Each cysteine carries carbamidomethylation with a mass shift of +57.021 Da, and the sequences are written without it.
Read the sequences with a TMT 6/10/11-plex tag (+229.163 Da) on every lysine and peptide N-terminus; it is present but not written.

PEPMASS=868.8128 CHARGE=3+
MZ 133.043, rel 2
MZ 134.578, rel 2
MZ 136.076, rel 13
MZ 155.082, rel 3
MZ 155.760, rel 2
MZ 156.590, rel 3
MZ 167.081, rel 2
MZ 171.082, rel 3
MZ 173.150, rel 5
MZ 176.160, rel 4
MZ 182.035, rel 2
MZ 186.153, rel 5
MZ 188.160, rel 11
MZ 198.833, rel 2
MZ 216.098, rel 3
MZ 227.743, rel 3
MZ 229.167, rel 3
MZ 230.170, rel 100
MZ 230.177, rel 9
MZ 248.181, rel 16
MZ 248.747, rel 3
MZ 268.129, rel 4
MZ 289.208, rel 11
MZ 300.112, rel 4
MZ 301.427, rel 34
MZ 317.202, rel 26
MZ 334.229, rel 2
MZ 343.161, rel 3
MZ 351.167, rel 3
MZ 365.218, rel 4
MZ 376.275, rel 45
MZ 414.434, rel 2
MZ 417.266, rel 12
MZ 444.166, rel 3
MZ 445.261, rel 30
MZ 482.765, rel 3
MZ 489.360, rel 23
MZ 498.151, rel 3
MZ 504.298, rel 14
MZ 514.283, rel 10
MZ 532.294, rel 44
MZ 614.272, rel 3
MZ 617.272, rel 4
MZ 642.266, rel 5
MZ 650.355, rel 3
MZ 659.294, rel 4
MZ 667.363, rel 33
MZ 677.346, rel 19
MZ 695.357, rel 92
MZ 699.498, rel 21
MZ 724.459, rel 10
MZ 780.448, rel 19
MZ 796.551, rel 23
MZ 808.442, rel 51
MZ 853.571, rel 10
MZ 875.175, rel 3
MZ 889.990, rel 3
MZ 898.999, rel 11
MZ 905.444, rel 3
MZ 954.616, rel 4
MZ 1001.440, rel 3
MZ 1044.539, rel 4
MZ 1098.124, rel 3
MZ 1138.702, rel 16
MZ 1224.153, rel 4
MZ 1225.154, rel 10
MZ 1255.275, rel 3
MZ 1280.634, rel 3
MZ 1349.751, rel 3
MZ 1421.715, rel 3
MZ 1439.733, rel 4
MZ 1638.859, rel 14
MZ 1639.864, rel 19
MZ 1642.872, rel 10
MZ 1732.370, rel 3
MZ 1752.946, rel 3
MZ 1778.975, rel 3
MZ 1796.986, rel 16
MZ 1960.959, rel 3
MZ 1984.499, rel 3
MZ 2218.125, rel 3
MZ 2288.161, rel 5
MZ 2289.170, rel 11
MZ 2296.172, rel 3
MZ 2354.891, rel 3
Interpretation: SQSYIPTSGCRPSTGPPLIK
Certainty: almost certain
Error: +0.7 ppm; Explained intensity: 70%; Backbone bonds with an ion: 12 of 19; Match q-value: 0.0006; Order not fixed by the main ion series: P6-R11, P12-S13, P17-L18
Matched peaks: Imm-C(cam) = 133.043 | Imm-Y = 136.076 | int(GP) = 155.082 | int(QS) = 216.098 | cleaved tag = 230.170 | a1 = 289.208 | b1 = 317.202 | int(PTSG) = 343.161 | int(GPPL) = 365.218 | y1 = 376.275 | a2 = 417.266 | b2 = 445.261 | y2 = 489.360 | a3 = 504.298 | b3-18 = 514.283 | b3 = 532.294 | int(PTSGCR) = 659.294 | a4 = 667.363 | b4-18 = 677.346 | b4 = 695.357 | y4 = 699.498 | a5 = 780.448 | y5 = 796.551 | b5 = 808.442 | y6 = 853.571 | y15-18^2 = 889.990 | y15^2 = 898.999 | y7 = 954.616 | y9 = 1138.702 | y15-18 = 1778.975 | y15 = 1796.986

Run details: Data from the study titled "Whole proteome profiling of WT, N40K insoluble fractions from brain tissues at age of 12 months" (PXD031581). The sample was obtained from Mus musculus. The sample: run type: fraction series; material: hippocampus; time: 12 months of age; extract: RIPA-insoluble fraction (8 M urea, 2% SDS); tmt mix: wild type and N40K transgenic; fraction: 15. The protease used was trypsin. These are HCD spectra acquired on Q Exactive HF.